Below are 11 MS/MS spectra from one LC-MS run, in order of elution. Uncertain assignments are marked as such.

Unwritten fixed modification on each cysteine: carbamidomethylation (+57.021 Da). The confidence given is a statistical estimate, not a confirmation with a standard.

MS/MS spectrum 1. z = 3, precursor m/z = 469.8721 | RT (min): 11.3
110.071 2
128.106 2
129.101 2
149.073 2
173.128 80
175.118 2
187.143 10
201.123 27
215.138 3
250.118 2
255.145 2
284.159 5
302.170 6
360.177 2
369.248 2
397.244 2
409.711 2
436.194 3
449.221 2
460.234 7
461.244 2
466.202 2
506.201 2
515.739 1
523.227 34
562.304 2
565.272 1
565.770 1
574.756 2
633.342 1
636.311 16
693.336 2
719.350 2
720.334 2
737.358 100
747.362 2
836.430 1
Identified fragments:
ion	m/z
y2	255.15
y4	449.22
y5	562.30
y6	633.34
y13++	574.76
H immonium	110.07
Candidate peptides:
1. MQGGDGDGGALGHHV (0.90)

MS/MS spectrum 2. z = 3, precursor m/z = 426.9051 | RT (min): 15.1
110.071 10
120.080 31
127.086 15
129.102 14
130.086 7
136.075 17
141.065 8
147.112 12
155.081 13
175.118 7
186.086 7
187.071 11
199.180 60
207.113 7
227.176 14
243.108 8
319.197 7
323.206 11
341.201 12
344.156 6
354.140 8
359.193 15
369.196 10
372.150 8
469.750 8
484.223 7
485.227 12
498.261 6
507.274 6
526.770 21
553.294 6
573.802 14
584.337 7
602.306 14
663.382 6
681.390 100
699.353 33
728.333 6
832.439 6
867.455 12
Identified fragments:
ion	m/z
y1	147.11
y3	359.19
y5	584.34
y6	681.39
y6++	341.20
y8	867.46
y9++	469.75
y10++	498.26
y11++	526.77
b2	227.18
y1-H2O	129.10
y1-NH3	130.09
y6-H2O	663.38
b4-H2O	323.21
a2	199.18
GGA internal	186.09
GE internal	187.07
GGAG internal	243.11
Candidate peptides:
1. LLGGAGEPPKPDK (0.99)

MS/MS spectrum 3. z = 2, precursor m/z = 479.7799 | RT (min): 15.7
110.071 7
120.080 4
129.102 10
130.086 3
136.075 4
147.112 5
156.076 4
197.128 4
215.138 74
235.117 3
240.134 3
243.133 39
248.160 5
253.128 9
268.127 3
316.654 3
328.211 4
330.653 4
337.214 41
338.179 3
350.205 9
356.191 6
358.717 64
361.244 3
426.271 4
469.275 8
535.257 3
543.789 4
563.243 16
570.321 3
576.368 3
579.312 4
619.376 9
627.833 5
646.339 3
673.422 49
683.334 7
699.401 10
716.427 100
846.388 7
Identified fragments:
ion	m/z
y1	147.11
y2	248.16
y3	361.24
y5	619.38
y6	716.43
y6++	358.72
b2	243.13
y1-H2O	129.10
y1-NH3	130.09
y6-NH3	699.40
y6-NH3++	350.21
a2	215.14
PSK(carb)-H2O internal	338.18
PSK(carb) internal	356.19
PSK(carb)I internal	469.28
PSK(carb)IT internal	570.32
Candidate peptides:
1. LEPSK(carb)ITK (0.90)

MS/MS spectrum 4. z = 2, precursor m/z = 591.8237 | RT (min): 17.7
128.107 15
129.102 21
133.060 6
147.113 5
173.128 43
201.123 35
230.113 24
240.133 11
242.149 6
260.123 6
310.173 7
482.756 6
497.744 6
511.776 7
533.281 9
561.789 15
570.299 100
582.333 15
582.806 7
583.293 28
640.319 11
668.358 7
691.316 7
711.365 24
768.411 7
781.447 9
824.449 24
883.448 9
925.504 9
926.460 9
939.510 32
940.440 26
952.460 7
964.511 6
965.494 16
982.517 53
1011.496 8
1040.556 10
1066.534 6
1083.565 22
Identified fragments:
ion	m/z
y1	147.11
y2	310.17
y5	711.37
y6	824.45
y7	925.50
y8	982.52
y9	1083.57
b2	201.12
y1-H2O	129.10
y8-H2O	964.51
y8-NH3	965.49
y8-H2O++	482.76
y9-NH3	1066.53
y9-H2O++	533.28
b3-H2O	240.13
a2	173.13
TGT internal	260.12
Candidate peptides:
1. VTGTLETK(carb)YK (0.90)

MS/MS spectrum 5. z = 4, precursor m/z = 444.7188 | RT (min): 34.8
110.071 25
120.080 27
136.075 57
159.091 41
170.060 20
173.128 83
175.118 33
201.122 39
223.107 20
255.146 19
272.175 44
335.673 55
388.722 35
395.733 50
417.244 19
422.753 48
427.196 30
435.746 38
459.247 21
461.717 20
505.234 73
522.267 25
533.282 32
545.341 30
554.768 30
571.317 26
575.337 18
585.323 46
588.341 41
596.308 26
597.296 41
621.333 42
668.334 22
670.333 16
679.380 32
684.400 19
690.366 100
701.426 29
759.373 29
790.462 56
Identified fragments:
ion	m/z
y1	175.12
y3	459.25
y4	596.31
y5	759.37
y6++	461.72
y7++	505.23
y8++	554.77
b5	597.30
b6	668.33
H immonium	110.07
F immonium	120.08
Y immonium	136.08
Candidate peptides:
1. NPK(carb)DVAVSYYHFHR (0.40)
2. (carb)-NPKDVAVSYYHFHR (0.35)
Positional isomers that this scan does not fully resolve.

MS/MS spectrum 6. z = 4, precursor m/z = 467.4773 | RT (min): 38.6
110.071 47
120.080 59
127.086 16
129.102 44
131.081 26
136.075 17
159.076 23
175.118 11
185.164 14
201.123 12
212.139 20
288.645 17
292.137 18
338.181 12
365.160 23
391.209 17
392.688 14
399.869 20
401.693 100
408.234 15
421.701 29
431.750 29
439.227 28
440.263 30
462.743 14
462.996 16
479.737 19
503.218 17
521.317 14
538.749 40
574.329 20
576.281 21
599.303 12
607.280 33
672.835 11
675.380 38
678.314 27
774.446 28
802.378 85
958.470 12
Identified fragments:
ion	m/z
y1	175.12
y2	338.18
y5	607.28
y6	678.31
b6++	365.16
b7++	421.70
b9++	538.75
y3-H2O	391.21
H immonium	110.07
Y immonium	136.08
Candidate peptides:
1. HEMPPHIYAIADT(-h2o)AYR (0.20)
2. HEMPPHIYAIAD(-h2o)TAYR (0.15)
Positional isomers that this scan does not fully resolve.

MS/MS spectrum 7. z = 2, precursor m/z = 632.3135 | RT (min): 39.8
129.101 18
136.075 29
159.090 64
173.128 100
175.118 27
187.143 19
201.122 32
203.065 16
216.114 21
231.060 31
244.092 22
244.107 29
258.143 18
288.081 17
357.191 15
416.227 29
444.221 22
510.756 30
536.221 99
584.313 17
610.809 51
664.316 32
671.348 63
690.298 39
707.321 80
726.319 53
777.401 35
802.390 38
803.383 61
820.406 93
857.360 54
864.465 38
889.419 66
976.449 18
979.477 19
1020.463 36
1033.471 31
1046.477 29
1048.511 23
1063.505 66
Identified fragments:
ion	m/z
y1	175.12
y4	536.22
y5	707.32
y6	820.41
y8	1063.51
b2	201.12
b3	258.14
b4	444.22
y5-NH3	690.30
y6-H2O	802.39
y6-NH3	803.38
y8-NH3	1046.48
a2	173.13
a4	416.23
GW internal	244.11
LGW internal	357.19
W immonium	159.09
Candidate peptides:
1. SLGWLK(carb)SNCR (0.90)

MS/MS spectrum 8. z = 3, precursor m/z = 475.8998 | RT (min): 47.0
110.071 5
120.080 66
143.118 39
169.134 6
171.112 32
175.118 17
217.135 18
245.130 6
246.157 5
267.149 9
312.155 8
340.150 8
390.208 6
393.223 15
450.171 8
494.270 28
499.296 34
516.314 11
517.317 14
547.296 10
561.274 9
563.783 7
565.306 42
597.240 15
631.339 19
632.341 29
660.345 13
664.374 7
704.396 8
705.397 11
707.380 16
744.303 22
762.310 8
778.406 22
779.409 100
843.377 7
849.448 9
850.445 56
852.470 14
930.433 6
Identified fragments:
ion	m/z
y1	175.12
y4	494.27
y6	664.37
y7	778.41
b2	171.11
b7	762.31
b7-H2O	744.30
a2	143.12
Candidate peptides:
1. VACYPGNGLGYVR (0.75)

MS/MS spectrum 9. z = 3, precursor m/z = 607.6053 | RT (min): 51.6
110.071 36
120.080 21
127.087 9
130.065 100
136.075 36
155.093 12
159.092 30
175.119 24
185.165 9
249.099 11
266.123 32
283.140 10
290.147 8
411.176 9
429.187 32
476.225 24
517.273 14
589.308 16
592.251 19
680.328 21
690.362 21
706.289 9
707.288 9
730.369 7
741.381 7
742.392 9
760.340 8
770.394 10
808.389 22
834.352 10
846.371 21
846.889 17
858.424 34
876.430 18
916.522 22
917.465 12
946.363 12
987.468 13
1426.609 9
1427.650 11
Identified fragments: no assignments
Candidate peptides: not identified

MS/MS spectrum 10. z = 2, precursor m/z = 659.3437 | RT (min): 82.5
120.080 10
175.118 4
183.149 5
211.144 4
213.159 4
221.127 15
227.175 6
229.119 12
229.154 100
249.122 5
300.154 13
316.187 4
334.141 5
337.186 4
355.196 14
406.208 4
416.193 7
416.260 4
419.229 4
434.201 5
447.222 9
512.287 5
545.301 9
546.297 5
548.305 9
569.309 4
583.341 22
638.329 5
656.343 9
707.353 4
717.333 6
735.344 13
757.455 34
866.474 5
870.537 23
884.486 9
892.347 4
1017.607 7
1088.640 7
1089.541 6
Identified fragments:
ion	m/z
y2	229.15
y3	316.19
y6	583.34
y9	884.49
b2	249.12
b5	434.20
b8	735.34
b12	1089.54
y2-H2O	211.14
y4-H2O	355.20
y9-H2O	866.47
b5-H2O	416.19
b8-H2O	717.33
a2	221.13
a5	406.21
a8	707.35
PGFPL internal	512.29
PGFPLG internal	569.31
F immonium	120.08
Candidate peptides:
1. TFGGAPGFPLGSPL (0.90)

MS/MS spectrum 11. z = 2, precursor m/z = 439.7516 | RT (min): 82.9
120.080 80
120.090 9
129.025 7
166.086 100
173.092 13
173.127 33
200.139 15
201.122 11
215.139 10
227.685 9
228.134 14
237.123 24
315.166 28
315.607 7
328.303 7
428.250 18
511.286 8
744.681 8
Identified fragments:
ion	m/z
y1	166.09
y2	237.12
b2	201.12
b3	315.17
b4	428.25
a2	173.13
TA internal	173.09
LN-CO internal	200.14
LT internal	215.14
LN internal	228.13
F immonium	120.08
Candidate peptides:
1. SLNILTAF (0.99)

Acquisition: Derived from Homo sapiens. Recorded for this sample: material: colon biopsy tissue; clinical group: severe ulcerative colitis; treatment: none (no infliximab history). The peptides result from digestion with trypsin. Instrument: Orbitrap Exploris 480, HCD.